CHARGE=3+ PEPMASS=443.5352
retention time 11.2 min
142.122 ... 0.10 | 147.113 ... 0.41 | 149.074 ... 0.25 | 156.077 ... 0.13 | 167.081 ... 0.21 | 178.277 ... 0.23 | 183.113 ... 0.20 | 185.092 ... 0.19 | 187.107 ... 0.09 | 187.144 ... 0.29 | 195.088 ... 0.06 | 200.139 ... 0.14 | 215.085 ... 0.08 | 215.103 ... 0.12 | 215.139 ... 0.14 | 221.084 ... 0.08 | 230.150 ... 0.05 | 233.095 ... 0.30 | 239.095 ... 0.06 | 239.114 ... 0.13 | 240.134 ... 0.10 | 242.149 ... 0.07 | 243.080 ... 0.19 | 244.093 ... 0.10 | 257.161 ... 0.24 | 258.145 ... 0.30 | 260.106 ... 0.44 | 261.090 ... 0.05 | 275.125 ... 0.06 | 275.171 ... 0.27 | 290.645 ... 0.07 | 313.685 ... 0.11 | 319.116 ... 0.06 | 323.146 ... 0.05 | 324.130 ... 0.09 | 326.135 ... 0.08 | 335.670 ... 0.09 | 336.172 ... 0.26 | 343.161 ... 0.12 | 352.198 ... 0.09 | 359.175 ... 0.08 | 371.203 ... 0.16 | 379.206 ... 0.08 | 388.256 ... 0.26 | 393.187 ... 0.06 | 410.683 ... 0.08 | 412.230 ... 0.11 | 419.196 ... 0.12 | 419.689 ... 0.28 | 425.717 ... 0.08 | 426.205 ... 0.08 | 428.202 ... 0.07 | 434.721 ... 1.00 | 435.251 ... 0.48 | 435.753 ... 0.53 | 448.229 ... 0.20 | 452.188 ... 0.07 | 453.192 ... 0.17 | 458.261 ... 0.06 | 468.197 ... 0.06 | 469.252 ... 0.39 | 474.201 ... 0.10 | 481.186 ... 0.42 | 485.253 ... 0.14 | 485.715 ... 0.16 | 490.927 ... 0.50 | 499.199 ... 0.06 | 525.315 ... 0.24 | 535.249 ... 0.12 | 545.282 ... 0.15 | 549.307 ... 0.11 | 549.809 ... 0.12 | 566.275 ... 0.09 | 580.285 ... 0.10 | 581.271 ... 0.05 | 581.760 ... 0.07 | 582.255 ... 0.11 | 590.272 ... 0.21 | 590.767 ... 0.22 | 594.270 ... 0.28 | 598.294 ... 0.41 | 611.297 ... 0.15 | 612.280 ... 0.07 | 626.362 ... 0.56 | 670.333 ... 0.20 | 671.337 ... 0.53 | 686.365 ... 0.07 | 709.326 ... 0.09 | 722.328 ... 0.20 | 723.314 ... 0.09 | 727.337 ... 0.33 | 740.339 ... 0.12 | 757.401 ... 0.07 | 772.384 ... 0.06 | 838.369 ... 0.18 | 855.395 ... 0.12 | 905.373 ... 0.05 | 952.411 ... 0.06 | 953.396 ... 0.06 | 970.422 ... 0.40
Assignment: MQVDQEEGHQK (very strong, 99%)
Calculated mass: 1327.5827 Da; Mass error: +0.8 ppm; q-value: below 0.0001; Protein's organism: Homo sapiens; Observed mass: 1327.584 Da; Residues whose order the peaks leave open: M1-Q2
Peaks accounted for: [(147.113, "y(1)"), (275.171, "y(2)"), (412.230, "y(3)"), (469.252, "y(4)"), (598.294, "y(5)"), (727.337, "y(6)"), (855.395, "y(7)"), (428.202, "y(7)++"), (970.422, "y(8)"), (485.715, "y(8)++"), (535.249, "y(9)++"), (260.106, "b(2)"), (359.175, "b(3)"), (474.201, "b(4)"), (257.161, "y(2)-H2O"), (258.145, "y(2)-NH3"), (580.285, "y(5)-H2O"), (581.271, "y(5)-NH3"), (290.645, "y(5)-H2O++"), (709.326, "y(6)-H2O"), (838.369, "y(7)-NH3"), (419.196, "y(7)-H2O++"), (419.689, "y(7)-NH3++"), (952.411, "y(8)-H2O"), (953.396, "y(8)-NH3"), (590.272, "y(10)-H2O++"), (590.767, "y(10)-NH3++"), (243.080, "b(2)-NH3"), (323.146, "internal GHQ"), (324.130, "internal EGH"), (343.161, "internal QVD"), (452.188, "internal EGHQ")]

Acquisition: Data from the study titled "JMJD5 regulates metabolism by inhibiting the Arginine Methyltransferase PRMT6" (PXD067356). Species in the dataset: Homo sapiens and Mus musculus. Experimental condition: genotype: JMJD5 catalytically dead mutant. Digestion: trypsin. How were the spectra acquired? On Orbitrap Fusion Lumos, using HCD.